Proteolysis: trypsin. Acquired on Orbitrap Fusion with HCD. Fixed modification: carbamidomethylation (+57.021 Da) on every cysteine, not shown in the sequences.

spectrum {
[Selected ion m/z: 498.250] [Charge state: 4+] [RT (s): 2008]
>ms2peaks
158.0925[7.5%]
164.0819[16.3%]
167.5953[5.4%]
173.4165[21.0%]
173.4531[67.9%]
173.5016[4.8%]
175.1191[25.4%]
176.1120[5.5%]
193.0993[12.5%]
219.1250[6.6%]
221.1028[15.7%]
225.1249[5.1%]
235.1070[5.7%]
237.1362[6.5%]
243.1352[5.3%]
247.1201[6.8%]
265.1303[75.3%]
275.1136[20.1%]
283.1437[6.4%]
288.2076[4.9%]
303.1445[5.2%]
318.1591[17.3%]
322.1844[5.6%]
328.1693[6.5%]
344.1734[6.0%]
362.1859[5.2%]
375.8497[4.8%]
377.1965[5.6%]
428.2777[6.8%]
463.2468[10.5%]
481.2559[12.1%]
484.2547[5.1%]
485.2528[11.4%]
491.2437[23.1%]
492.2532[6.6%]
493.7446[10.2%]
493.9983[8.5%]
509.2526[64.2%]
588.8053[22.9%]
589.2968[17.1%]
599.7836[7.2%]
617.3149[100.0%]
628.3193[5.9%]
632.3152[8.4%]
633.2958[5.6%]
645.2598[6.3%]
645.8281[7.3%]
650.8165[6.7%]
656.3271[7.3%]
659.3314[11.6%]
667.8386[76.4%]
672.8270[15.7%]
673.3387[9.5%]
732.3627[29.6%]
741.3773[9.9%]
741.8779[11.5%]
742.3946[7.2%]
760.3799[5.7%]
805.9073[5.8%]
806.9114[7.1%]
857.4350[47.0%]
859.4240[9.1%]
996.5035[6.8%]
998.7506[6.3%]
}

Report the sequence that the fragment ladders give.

The precursor appears at m/z 498.250 with charge 4+; its neutral mass is 1988.971 Da.

y ions: C-terminus first, starting mass water plus a proton (19.018):
y1 175.1191: +156.1013 = R
y2 322.1844: +147.0653 = F
y3 485.2528: +163.0684 = Y
y4 632.3152: +147.0624 = F
y5 760.3799: +128.0647 = Q
y6 857.4350: +97.0551 = P
Beyond the last y ion, up to the whole peptide (MH+): 1132.54 = a gap that this step does not resolve

In the b series, reading runs from the N-terminus and begins at a proton (1.007):
b1 164.0819: +163.0746 = perhaps Y
b2 265.1303: +101.0484 = T
b3 362.1859: +97.0556 = P
b4 509.2526: +147.0667 = F
b5 656.3271: +147.0745 = F

Across the two ladders, b 656.3271 to the complement of y 857.4350: 477.22 = a gap that this step does not resolve

These singly charged ions give only part of the sequence: {163.0746}TPFF{477.22}PQFYFR.

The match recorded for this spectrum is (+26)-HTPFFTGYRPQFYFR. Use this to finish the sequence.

163.0746 Da is (+26)-H, whose residues add up to 163.075.
477.22 Da is TGYR, whose residues add up to 477.234.
Peptide mass: 1988.969 Da (calculated).

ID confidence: 0.90
Matched peaks: 158.0925 -> y1-NH3+; 164.0819 -> b1+; 175.1191 -> y1+; 237.1362 -> a2+; 247.1201 -> b2-H2O+; 265.1303 -> b2+; 322.1844 -> y2+; 344.1734 -> b3-H2O+; 362.1859 -> b3+; 377.1965 -> internal GYR; 481.2559 -> a4+; 485.2528 -> y3+; 491.2437 -> b4-H2O+; 493.7446 -> prec-H2O++++; 493.9983 -> prec-NH3++++; 509.2526 -> b4+; 588.8053 -> y8++; 617.3149 -> y9++; 632.3152 -> y4+; 656.3271 -> b5+; 659.3314 -> y10-NH3++; 667.8386 -> y10++; 732.3627 -> y11-H2O++; 741.3773 -> y11++; 741.8779 -> y11++ 13C; 760.3799 -> y5+; 805.9073 -> y12-H2O++; 857.4350 -> y6+; 996.5035 -> y7-NH3+